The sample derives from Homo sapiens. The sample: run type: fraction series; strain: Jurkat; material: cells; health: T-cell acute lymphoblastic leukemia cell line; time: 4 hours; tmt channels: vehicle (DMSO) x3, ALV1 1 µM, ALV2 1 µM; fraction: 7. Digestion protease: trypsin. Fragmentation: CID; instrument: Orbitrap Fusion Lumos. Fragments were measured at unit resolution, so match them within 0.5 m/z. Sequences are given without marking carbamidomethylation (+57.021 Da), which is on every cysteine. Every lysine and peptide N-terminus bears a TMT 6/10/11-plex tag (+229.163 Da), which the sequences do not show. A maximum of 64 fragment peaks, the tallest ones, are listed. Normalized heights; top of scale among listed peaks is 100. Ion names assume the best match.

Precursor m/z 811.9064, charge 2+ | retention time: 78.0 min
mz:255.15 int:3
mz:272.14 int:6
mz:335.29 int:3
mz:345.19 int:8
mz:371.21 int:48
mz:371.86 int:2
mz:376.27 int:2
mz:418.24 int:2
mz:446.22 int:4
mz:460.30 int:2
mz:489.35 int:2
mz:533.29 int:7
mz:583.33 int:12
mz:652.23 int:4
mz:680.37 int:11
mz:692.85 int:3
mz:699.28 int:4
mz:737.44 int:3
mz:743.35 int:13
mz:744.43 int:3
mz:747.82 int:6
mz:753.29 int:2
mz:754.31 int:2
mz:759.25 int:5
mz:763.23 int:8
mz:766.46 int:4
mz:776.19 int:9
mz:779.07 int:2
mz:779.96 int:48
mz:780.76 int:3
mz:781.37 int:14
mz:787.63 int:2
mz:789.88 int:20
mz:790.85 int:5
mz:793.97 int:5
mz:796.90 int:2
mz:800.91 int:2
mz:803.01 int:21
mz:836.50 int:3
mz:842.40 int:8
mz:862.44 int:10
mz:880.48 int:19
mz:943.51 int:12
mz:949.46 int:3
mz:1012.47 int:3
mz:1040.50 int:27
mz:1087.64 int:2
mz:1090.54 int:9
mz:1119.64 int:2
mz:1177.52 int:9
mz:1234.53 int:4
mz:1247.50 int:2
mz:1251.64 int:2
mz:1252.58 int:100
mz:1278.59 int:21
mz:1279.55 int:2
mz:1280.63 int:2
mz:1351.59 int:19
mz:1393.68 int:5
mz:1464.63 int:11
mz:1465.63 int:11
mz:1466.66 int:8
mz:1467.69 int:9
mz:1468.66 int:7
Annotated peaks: 272.14 y2 | 371.21 y3 | 583.33 y5 | 743.35 y6 | 842.40 y7 | 943.51 y8 | 1090.54 y9 | 1177.52 y10 | 1278.59 y11 | 345.19 b1 | 446.22 b2 | 533.29 b3 | 680.37 b4 | 781.37 b5 | 880.48 b6 | 1040.50 b7 | 1252.58 b9 | 1351.59 b10 | 255.15 y2-NH3 | 862.44 b6-H2O | 1119.64 b8-H2O | 1234.53 b9-H2O | 418.24 a2 | 1012.47 a7 | 803.01 parent-H2O++ | 744.43 y6 iso1 | 1279.55 y11 iso1
What it could be:
#1 DTSFTVCPDVPR, probability 99%
Modifications: only the fixed ones
Elemental formula: C67[13C]4H112N17[15N]O23S
Explained intensity: 65%
Protein: M-phase inducer phosphatase 3 (CDC25C, P30307)
Species: Homo sapiens
Order taken from the database: P8-D9, P11-R12